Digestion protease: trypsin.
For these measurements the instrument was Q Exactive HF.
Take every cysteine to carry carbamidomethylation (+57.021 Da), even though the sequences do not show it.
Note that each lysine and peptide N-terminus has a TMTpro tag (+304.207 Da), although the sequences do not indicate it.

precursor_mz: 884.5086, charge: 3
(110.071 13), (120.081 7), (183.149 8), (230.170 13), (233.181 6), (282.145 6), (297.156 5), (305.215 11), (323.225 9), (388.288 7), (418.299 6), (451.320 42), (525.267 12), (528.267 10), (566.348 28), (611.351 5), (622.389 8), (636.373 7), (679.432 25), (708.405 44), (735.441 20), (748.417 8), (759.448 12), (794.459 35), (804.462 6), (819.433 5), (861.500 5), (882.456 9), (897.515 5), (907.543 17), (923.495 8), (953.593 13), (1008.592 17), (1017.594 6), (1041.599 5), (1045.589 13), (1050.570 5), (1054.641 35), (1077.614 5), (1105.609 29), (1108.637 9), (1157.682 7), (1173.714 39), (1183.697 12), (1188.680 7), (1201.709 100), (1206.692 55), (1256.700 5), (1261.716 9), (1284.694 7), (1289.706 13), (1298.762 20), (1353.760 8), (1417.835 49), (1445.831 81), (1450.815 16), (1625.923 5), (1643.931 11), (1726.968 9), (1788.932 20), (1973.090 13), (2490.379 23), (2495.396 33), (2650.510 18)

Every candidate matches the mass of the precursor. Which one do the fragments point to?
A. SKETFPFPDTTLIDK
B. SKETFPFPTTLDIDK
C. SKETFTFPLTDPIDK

Candidate B, SKETFPFPTTLDIDK.

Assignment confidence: 0.99
Ion assignments:
b5	1201.709
b7	1445.831
y8	1206.692
a7	1417.835
y1	451.320
a5	1173.714
y4	794.459
b4	1054.641
y2	566.348
y3	679.432
b6	1298.762
y5	907.543
y6	1008.592
y10	1450.815
b12	1973.090
b3	953.593
b5-H2O	1183.697
intact tag	305.215
b9	1643.931
PTTLD internal	528.267
b10-H2O	1726.968
y9	1353.760
imm. F	120.081
y8-H2O	1188.680
b9-H2O	1625.923